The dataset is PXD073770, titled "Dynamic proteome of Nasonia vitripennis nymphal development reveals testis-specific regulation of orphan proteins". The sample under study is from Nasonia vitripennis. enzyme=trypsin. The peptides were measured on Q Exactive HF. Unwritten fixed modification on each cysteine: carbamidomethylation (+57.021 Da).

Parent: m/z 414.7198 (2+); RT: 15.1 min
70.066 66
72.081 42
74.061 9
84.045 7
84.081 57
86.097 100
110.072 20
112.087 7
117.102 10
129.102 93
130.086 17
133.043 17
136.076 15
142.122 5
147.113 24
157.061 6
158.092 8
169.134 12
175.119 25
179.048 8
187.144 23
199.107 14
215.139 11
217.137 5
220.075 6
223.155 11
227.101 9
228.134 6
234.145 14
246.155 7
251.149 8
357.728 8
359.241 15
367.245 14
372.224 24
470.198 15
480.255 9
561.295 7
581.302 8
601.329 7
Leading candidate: (pyro)-QRSDLAR
Chance of being right: 99%
Elemental formula: C33H57N13O12 | Calculated mass: 827.4250 Da | Mass error: +0.1 ppm | Bonds covered: 4 of 6 | Residues whose order the peaks leave open: Q1-R2, S3-D4
Annotated peaks: immonium L/I at 86.097, y1 at 175.119, b4 at 470.198, y3 at 359.241, y1-NH3 at 158.092, y5 at 561.295, a1 at 84.045, y2 at 246.155, immonium R-NH3 at 112.087